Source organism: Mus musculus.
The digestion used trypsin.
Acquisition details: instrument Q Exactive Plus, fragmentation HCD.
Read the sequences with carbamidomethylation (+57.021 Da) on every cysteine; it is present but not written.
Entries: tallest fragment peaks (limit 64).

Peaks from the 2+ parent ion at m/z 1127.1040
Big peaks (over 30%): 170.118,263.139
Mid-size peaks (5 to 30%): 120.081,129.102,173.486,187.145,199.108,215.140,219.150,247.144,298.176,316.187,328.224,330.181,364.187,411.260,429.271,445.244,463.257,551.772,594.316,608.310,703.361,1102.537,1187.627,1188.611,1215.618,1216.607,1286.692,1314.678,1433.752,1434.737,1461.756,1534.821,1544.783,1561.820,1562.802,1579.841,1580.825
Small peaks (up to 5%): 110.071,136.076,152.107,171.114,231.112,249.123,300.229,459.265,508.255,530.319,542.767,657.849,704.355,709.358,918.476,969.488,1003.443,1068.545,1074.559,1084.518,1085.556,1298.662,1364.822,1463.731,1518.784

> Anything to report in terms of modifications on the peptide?
Yes, report hydroxyisobutyrylation on K15.

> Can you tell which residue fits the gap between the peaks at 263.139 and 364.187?
The match is threonine (T): gap 101.048, residue mass 101.048.

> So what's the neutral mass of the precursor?
Evaluating 2 × (m/z − 1.00728) gives 2252.193 Da.

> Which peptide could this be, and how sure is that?
- VFEGNRPTNSIVFTK[+86.0368]LTPF (high, 90%)

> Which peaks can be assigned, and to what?
y2	263.14
int. LT-CO	187.15
b12	1314.68
b11	1215.62
y3	364.19
int. TK[+86.0368]L	429.27
immonium F	120.08
a12	1286.69
b14	1562.80
a11	1187.63
a13	1433.75
int. TK[+86.0368]	316.19
b10++	551.77
int. FTK[+86.0368]-H2O	445.24
b6	703.36
b11++	608.31
b13	1461.76
b14-H2O	1544.78
b10	1102.54
int. LT	215.14
a2	219.15
int. PT	199.11
b2	247.14
int. FTK[+86.0368]	463.26
int. TK[+86.0368]-H2O	298.18
int. K[+86.0368]L	328.22
int. TK[+86.0368]L-H2O	411.26
y4-H2O	459.27
b10-H2O++	542.77
int. FT-H2O	231.11
b10-H2O	1084.52
int. FT	249.12
int. TK[+86.0368]LT	530.32
int. K[+86.0368]L-CO	300.23
int. PT-CO	171.11
y18-H2O++	1068.55
b12++	657.85
b9++	508.26

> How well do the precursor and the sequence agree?
The expected m/z is 1127.0993, making the error +4.1 ppm.

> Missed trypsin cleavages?
No site was missed.

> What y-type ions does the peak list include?
y2 and y3.

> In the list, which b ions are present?
b2, b6, b9, b10, b11, b12, b13 and b14.